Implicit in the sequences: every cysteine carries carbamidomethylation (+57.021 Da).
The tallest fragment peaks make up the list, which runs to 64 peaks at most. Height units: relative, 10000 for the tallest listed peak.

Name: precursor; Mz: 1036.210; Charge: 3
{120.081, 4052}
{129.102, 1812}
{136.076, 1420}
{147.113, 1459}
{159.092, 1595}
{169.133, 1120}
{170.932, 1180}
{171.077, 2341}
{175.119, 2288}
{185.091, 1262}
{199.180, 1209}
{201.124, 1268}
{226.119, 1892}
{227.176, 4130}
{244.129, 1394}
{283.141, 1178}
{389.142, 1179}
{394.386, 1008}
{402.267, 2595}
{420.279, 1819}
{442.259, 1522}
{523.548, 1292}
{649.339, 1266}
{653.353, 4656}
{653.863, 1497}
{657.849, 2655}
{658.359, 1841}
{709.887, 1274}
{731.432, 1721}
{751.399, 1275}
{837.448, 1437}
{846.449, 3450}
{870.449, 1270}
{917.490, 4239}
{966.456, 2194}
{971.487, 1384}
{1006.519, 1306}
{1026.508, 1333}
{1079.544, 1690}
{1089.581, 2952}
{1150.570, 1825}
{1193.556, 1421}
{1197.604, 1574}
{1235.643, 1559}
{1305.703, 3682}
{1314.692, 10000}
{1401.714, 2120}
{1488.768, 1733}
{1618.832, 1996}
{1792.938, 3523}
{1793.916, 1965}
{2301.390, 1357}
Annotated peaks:
ion	m/z
y1	147.113
y7	731.432
y8	846.449
y9	917.490
y11	1089.581
y13	1314.692
y13²⁺	657.849
y14	1401.714
y15	1488.768
b2	227.176
b11	1305.703
b11²⁺	653.353
b12²⁺	709.887
b16	1792.938
y1-H2O	129.102
y13-NH3²⁺	649.339
a2	199.180
internal SP	185.091
internal PQ	226.119
internal TAA	244.129
Candidate: LLIPERDPLEEIAESSPQTAAN[+0.9840]SAAELLK (prob. 90%)
Modified residues: deamidation on N22 | Elemental formula: C135H224N34O49 | Monoisotopic mass: 3105.6081 Da | Explained intensity: 52% | Cleavages seen: 11 of 28 | Observed mass: 3105.608 Da | Residues the ladder does not order: I3-E11, A13-E14, P17-Q18, T19-A20, S23-L28

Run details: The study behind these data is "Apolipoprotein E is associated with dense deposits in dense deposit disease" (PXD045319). The sample derives from Homo sapiens. The sample: material: laser-microdissected glomeruli (FFPE kidney biopsy). Peptides were generated by digestion with trypsin.